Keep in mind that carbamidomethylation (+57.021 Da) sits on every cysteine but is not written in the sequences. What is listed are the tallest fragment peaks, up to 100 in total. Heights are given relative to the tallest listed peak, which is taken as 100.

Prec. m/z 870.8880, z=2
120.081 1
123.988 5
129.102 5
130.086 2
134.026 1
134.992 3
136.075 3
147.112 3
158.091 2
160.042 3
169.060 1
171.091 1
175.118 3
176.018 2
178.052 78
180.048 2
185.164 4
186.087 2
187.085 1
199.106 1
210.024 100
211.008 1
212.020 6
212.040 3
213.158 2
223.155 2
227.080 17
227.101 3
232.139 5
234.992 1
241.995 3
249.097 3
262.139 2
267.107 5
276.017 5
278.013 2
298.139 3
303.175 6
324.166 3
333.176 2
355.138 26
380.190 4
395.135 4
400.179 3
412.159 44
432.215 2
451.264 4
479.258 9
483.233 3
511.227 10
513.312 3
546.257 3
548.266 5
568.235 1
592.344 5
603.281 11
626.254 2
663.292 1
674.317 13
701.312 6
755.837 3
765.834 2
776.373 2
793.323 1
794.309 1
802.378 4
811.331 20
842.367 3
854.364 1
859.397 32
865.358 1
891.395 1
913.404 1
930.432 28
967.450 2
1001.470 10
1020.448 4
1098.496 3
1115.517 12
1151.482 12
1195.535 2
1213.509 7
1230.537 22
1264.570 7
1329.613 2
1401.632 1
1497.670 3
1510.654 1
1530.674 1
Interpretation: none found
Neutral mass: 1739.761 Da

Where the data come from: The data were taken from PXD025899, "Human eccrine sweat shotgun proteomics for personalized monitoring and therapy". Taxonomy: Homo sapiens. The sample: material: eccrine sweat; clinical group: healthy. Proteins were proteolysed with trypsin. Mass spectrometer: Q Exactive Plus. Note that fragments of known charge are reported as if singly charged.